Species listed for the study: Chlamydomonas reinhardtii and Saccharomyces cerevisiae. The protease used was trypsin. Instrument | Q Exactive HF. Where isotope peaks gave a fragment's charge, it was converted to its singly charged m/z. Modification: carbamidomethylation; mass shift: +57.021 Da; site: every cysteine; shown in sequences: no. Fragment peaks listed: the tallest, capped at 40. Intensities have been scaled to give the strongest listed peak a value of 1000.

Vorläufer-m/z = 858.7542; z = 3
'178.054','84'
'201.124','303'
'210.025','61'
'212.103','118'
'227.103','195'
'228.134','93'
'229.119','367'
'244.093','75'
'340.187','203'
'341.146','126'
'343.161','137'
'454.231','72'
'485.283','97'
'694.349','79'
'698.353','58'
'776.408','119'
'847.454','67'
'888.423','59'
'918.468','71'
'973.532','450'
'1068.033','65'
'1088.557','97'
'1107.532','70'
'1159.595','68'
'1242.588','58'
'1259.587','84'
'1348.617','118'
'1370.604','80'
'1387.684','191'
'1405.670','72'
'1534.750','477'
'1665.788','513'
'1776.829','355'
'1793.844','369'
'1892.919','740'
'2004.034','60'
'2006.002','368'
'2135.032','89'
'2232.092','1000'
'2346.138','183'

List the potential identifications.
VENPEIVQMFGGNADGLERELEK
ID confidence: confident

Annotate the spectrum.
  973.532 y8
  1088.557 y9
  1159.595 y10
  1387.684 y13
  694.349 y13++
  1534.750 y14
  1665.788 y15
  1793.844 y16
  1892.919 y17
  2006.002 y18
  2135.032 y19
  1068.033 y19++
  2232.092 y20
  2346.138 y21
  229.119 b2
  343.161 b3
  1776.829 y16-NH3
  888.423 y16-H2O++
  201.124 a2
  212.103 int. NP
  227.103 int. PE
  228.134 int. VQ
  244.093 int. EN
  340.187 int. PEI
  341.146 int. ENP
  454.231 int. NPEI
  698.353 int. PEIVQM

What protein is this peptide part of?
1,3-beta-glucan synthase component GSC2 (GSC2, P40989, Saccharomyces cerevisiae), residues 989 to 1011.